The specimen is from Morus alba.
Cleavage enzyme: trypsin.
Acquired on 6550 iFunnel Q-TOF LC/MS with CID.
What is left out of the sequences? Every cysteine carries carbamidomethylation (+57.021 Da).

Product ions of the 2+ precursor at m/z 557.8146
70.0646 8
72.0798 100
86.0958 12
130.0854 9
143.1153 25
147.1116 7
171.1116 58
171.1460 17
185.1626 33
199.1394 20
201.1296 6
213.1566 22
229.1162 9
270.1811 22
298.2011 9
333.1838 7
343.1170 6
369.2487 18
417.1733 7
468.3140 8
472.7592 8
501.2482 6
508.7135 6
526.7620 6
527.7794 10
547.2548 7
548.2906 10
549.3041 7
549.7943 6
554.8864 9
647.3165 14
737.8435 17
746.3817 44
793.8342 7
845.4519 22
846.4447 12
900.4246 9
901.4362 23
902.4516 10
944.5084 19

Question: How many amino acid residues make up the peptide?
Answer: The peptide has 10 residues.

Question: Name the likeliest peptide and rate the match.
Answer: VAVVVANEWK, firm

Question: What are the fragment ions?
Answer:
147.1116: y1
647.3165: y5
746.3817: y6
845.4519: y7
944.5084: y8
472.7592: y8^2
171.1116: b2
270.1811: b3
369.2487: b4
468.3140: b5
130.0854: y1-NH3
143.1153: a2
549.3041: parent-NH3^2
72.0798: imm(V)